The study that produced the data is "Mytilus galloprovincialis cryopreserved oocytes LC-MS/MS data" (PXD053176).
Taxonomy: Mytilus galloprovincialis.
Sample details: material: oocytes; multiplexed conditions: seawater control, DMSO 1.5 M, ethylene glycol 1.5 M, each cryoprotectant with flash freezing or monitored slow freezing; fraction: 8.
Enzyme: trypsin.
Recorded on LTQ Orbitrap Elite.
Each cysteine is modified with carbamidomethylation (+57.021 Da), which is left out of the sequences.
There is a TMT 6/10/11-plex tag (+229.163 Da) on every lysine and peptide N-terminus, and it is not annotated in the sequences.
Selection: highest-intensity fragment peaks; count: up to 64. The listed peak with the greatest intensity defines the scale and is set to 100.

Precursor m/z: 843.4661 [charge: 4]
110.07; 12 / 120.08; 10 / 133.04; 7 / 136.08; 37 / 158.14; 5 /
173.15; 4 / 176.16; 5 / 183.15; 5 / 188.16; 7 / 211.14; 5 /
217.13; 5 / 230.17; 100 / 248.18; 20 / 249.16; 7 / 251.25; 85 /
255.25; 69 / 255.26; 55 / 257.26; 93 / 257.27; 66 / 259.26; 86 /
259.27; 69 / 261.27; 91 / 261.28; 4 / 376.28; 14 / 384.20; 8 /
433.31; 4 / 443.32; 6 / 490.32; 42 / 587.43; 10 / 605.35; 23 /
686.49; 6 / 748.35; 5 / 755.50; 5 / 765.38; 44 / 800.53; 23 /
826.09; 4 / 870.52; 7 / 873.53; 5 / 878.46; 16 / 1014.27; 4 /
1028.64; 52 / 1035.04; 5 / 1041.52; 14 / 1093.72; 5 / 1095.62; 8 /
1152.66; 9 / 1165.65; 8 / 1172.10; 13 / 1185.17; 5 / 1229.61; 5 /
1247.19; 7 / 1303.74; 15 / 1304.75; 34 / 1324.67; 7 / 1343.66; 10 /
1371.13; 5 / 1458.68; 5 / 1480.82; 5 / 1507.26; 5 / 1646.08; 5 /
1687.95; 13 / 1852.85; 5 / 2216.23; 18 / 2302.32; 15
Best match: KVNIDFEPFRPINTSLYLCDNK 99%
PTMs: only the fixed ones | Elemental formula: C145[13C]12H247N34[15N]3O42S | Share of listed intensity explained: 38% | Bonds covered: 12 of 21 | Residues whose order the peaks leave open: F6-E7, P8-L16
Fragment assignments: {"120.08": "Imm-F", "133.04": "Imm-C(cam)", "136.08": "Imm-Y", "230.17": "whole tag", "376.28": "y1", "490.32": "y2", "587.43": "b1", "605.35": "y3", "686.49": "b2", "748.35": "y4-NH3", "765.38": "y4", "800.53": "b3", "878.46": "y5", "1028.64": "b5", "1041.52": "y6", "1165.65": "b16^2+", "1172.10": "y17^2+", "1229.61": "y18^2+", "1247.19": "b17^2+", "1303.74": "b18^2+", "1304.75": "b7", "1324.67": "y9-H2O", "1687.95": "b10-NH3"}